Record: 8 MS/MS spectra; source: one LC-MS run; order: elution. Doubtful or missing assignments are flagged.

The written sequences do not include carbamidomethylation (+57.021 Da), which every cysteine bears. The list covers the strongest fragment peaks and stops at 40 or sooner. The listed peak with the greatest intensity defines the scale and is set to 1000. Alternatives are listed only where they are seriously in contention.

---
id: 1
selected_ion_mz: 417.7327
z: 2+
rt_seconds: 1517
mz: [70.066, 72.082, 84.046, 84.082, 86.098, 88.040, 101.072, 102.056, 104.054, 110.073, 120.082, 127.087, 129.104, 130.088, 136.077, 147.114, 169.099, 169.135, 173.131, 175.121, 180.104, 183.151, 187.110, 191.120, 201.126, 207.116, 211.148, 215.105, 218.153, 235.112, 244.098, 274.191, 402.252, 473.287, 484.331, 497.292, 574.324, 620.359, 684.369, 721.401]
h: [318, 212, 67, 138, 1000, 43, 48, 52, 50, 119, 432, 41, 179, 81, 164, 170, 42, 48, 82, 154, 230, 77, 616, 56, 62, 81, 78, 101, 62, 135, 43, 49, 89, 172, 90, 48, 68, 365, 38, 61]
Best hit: DVFAQVR (90%)
Precursor mass error: +13.5 ppm
Share of listed intensity explained: 39%
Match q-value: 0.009
Neutral mass: 833.451 Da
Fragment annotation: 72.082 (imm. V); 84.046 (imm. Q-NH3); 88.040 (a1); 101.072 (imm. Q); 120.082 (imm. F); 175.121 (y1); 187.110 (a2); 215.105 (b2); 274.191 (y2); 402.252 (y3); 473.287 (y4); 620.359 (y5)

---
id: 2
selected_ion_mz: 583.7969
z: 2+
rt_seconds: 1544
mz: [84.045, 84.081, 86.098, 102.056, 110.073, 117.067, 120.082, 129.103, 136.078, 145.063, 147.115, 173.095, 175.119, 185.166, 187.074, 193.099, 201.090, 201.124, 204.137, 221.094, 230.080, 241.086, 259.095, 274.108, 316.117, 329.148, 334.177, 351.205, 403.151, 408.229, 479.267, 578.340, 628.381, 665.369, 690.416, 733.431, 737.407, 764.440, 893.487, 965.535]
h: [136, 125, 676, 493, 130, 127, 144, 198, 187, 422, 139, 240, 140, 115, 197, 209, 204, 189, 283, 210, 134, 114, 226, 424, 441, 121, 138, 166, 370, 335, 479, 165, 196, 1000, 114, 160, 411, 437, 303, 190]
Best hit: none found
Neutral mass: 1165.579 Da

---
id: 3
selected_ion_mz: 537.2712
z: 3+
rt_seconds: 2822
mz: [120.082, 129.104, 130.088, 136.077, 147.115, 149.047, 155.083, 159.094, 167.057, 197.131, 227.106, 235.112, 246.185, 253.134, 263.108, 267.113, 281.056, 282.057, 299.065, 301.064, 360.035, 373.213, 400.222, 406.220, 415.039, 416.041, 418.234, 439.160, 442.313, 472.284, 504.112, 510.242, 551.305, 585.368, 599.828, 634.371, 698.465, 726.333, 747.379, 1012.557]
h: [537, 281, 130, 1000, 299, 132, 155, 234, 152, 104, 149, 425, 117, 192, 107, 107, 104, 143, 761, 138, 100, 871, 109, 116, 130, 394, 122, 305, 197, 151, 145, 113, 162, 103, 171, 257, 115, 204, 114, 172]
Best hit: EAMEHPYFYPVVK (30%)
Neutral mass: 1608.792 Da
Fragment annotation: 120.082 (imm. F); 130.088 (y1-NH3); 136.077 (imm. Y); 147.115 (y1); 246.185 (y2); 1012.557 (y8)

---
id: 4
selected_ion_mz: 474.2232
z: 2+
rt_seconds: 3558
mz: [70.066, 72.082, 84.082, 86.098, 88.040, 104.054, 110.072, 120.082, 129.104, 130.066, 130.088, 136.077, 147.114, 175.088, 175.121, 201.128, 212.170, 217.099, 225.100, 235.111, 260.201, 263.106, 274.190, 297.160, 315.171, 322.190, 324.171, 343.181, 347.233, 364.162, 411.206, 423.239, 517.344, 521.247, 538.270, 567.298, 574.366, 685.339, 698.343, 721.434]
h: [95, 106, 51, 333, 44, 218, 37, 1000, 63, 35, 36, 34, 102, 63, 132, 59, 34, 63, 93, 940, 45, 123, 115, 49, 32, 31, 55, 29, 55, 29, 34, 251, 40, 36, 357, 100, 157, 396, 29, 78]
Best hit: none found
Neutral mass: 946.432 Da

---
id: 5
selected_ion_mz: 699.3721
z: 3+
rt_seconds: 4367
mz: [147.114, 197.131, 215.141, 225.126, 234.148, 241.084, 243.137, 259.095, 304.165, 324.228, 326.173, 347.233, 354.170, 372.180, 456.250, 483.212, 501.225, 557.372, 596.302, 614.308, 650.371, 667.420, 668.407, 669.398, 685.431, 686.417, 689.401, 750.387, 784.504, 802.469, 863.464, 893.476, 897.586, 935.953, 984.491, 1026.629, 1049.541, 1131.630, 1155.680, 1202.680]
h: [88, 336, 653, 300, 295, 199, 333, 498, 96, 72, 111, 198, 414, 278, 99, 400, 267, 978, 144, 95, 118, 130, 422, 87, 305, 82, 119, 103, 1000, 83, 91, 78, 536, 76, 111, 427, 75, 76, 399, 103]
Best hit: unassigned
Neutral mass: 2095.094 Da

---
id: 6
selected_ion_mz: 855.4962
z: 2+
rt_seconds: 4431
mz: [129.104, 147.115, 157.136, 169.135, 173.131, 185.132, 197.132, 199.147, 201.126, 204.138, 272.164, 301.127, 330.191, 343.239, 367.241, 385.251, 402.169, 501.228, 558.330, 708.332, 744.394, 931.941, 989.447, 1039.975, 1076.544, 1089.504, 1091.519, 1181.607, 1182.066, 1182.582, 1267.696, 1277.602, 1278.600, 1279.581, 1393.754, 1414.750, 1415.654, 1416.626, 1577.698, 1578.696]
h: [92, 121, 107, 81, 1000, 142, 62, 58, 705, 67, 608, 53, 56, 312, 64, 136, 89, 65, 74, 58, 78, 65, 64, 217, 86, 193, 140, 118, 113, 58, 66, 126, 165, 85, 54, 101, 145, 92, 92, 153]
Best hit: unknown
Neutral mass: 1708.978 Da

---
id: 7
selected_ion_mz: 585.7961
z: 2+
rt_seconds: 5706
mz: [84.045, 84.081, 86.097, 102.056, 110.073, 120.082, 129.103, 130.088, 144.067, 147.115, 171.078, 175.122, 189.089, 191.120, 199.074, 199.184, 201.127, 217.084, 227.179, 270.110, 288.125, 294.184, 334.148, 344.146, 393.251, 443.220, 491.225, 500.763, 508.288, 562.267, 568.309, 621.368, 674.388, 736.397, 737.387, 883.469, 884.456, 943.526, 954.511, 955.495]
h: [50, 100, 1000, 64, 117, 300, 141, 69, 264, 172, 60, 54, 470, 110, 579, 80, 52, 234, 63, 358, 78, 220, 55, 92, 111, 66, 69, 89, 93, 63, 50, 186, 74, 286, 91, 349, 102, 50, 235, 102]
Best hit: unidentified
Neutral mass: 1169.578 Da

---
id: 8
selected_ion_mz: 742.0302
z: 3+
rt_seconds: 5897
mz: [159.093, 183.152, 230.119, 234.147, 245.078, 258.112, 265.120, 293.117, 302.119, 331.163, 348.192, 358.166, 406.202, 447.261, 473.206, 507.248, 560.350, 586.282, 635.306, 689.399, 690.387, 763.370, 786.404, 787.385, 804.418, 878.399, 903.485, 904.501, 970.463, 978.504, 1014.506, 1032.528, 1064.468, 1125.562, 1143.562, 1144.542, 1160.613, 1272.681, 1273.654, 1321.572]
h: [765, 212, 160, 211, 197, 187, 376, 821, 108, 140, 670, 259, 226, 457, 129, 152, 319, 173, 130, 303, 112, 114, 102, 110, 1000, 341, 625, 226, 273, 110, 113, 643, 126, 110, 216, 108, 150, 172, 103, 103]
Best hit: unidentified
Neutral mass: 2223.069 Da

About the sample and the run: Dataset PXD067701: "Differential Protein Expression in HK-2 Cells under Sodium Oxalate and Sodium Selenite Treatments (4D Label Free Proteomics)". Organism: Homo sapiens. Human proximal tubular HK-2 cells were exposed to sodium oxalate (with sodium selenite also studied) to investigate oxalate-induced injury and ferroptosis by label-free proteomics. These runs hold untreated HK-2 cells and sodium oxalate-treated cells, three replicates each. Sample details: strain: HK-2; material: cells; treatment: sodium oxalate. Protease: trypsin. Mass spectrometer: Q Exactive. Fragmentation method: HCD.